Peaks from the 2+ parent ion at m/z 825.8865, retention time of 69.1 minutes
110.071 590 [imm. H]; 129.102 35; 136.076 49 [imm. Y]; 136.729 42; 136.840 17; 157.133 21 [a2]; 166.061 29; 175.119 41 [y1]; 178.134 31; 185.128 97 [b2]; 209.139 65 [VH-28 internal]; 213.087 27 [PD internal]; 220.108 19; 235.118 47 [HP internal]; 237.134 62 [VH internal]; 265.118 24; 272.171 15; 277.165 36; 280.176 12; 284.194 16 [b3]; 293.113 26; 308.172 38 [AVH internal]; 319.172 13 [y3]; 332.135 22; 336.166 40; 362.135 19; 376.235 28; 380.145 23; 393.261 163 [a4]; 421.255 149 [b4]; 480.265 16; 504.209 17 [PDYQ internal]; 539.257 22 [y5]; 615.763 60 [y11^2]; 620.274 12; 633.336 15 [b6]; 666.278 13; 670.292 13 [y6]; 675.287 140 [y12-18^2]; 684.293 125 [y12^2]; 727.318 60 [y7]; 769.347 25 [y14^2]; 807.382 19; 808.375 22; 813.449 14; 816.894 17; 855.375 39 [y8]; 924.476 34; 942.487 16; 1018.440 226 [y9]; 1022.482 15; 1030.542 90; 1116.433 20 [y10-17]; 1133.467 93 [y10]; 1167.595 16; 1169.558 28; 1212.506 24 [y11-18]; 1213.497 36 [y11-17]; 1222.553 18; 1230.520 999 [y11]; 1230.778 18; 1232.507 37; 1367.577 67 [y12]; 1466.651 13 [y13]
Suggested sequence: IAVHPDYQGMGYGSR
Estimated probability: 99%
Mods: none | Intensity explained: 81% | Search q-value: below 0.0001 | Species: Mus musculus | Observed mass: 1649.758 Da | Order not fixed by the main ion series: G11-Y12, G13-S14

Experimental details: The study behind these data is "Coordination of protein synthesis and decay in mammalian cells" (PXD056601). The biological material was derived from Mus musculus. Peptides were generated by digestion with trypsin. Fragmentation: HCD; instrument: Orbitrap Exploris 480.